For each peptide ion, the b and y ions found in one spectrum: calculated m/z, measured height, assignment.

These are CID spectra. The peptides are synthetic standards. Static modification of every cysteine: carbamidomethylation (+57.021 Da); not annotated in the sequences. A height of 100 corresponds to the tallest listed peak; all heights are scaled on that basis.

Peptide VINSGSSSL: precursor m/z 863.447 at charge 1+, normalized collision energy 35
'393.1980' '2' <y4>;
'414.2347' '11' <b4>;
'450.2195' '7' <y5>;
'471.2562' '22' <b5>;
'537.2515' '47' <y6>;
'558.2882' '34' <b6>;
'645.3203' '22' <b7>;
'651.2944' '100' <y7>;
'732.3522' '71' <b8>

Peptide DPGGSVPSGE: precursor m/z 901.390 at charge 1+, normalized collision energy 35
'292.1139' '1' <y3>;
'327.1299' '4' <b4>;
'389.1667' '56' <y4>;
'414.1619' '4' <b5>;
'488.2351' '5' <y5>;
'513.2303' '100' <b6>;
'575.2672' '2' <y6>;
'610.2831' '2' <b7>;
'632.2886' '4' <y7>;
'689.3101' '19' <y8>;
'697.3151' '8' <b8>;
'754.3366' '11' <b9>;
'786.3629' '5' <y9>

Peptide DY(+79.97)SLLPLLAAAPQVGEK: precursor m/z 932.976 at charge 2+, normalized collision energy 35
'359.0639' '3' <b2>;
'446.0959' '2' <b3>;
'559.1800' '5' <b4>;
'653.8901' '14' <y13^2>;
'657.3566' '18' <y6>;
'672.2640' '16' <b5>;
'728.3937' '14' <y7>;
'799.4308' '13' <y8>;
'870.4680' '20' <y9>;
'882.4009' '5' <b7>;
'983.5520' '6' <y10>;
'995.4849' '11' <b8>;
'1066.5221' '9' <b9>;
'1096.6361' '1' <y11>;
'1137.5592' '10' <b10>;
'1193.6888' '100' <y12>;
'1208.5963' '14' <b11>;
'1306.7729' '6' <y13>;
'1532.7760' '2' <b14>;
'1718.8401' '1' <b16>